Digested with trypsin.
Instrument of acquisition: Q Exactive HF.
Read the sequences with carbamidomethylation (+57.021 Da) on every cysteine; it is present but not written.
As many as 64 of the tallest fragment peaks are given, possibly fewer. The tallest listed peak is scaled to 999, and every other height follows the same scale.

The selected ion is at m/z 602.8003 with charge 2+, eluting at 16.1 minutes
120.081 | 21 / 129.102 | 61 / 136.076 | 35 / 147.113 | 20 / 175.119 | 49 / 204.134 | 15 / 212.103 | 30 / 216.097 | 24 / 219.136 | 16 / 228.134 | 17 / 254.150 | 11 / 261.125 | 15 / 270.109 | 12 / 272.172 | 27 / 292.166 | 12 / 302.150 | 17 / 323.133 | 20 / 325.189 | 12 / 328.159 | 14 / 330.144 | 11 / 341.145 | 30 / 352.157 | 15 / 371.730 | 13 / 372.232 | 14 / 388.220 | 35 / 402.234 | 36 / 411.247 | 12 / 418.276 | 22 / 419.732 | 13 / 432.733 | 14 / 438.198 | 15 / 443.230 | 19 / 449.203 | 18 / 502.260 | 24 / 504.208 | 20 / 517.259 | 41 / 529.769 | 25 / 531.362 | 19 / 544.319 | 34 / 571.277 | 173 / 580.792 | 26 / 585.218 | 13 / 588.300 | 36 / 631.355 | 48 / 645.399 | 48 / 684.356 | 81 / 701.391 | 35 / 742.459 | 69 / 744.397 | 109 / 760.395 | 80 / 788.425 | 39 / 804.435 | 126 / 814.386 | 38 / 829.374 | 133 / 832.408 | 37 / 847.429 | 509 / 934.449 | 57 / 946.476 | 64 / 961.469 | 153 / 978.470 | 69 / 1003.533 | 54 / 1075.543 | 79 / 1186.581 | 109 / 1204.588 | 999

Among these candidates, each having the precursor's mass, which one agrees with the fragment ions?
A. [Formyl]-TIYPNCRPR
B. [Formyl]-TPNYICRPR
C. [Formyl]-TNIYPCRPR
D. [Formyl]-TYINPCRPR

Answer: B
Series b and y, matched ions: 4 for A, 8 for B, 4 for C and 4 for D.

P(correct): 90%
Annotation: 175.119 [y(1)], 272.172 [y(2)], 588.300 [y(4)], 701.391 [y(5)], 432.733 [y(6)^2], 1075.543 [y(8)], 341.145 [b(3)], 504.208 [b(4)], 411.247 [y(3)-17], 571.277 [y(4)-17], 684.356 [y(5)-17], 847.429 [y(6)-17], 961.469 [y(7)-17], 529.769 [y(8)-17^2], 323.133 [b(3)-18], 1204.588 [prec], 136.076 [Imm-Y]